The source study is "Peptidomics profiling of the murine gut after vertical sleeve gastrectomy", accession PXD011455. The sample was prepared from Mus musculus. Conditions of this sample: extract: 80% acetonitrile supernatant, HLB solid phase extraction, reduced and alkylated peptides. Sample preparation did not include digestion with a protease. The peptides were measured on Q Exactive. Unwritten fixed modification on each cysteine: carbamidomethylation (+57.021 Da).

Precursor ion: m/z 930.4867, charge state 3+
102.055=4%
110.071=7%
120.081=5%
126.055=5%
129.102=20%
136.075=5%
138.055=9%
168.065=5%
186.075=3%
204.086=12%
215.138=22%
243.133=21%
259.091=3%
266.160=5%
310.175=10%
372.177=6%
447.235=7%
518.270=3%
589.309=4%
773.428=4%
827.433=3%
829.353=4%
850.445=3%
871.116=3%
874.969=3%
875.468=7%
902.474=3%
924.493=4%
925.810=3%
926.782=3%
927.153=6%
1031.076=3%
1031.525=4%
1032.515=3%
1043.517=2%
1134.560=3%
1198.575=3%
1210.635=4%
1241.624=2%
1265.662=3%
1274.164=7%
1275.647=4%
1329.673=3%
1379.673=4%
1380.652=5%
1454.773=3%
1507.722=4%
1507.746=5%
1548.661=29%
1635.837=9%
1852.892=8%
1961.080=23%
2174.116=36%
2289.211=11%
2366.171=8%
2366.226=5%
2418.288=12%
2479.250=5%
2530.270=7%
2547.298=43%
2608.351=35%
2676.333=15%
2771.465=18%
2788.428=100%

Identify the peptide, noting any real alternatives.
LEEEDNVLVLKKSNFEEALAAHKY
Match probability: 99%

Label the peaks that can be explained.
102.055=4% imm(E)
110.071=7% imm(H)
120.081=5% imm(F)
126.055=5% none
129.102=20% none
136.075=5% imm(Y)
138.055=9% none
168.065=5% none
186.075=3% none
204.086=12% none
215.138=22% a2
243.133=21% b2
259.091=3% EE internal
266.160=5% HK internal
310.175=10% y2
372.177=6% b3
447.235=7% y3
518.270=3% y4
589.309=4% y5
773.428=4% y7
827.433=3% none
829.353=4% b7
850.445=3% none
871.116=3% none
874.969=3% y15++
875.468=7% none
902.474=3% y8
924.493=4% y16++
925.810=3% none
926.782=3% none
927.153=6% none
1031.076=3% none
1031.525=4% y9
1032.515=3% none
1043.517=2% none
1134.560=3% none
1198.575=3% none
1210.635=4% none
1241.624=2% none
1265.662=3% b11-NH3
1274.164=7% y22++
1275.647=4% none
1329.673=3% y23-H2O++
1379.673=4% y12
1380.652=5% none
1454.773=3% none
1507.722=4% none
1507.746=5% y13
1548.661=29% none
1635.837=9% y14
1852.892=8% none
1961.080=23% y17
2174.116=36% none
2289.211=11% y20
2366.171=8% none
2366.226=5% none
2418.288=12% y21
2479.250=5% none
2530.270=7% y22-NH3
2547.298=43% y22
2608.351=35% b23
2676.333=15% y23
2771.465=18% none
2788.428=100% none

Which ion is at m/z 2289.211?
It is y20 at m/z 2289.211: the last 20 residues (DNVLVLKKSNFEEALAAHKY), charge 1+.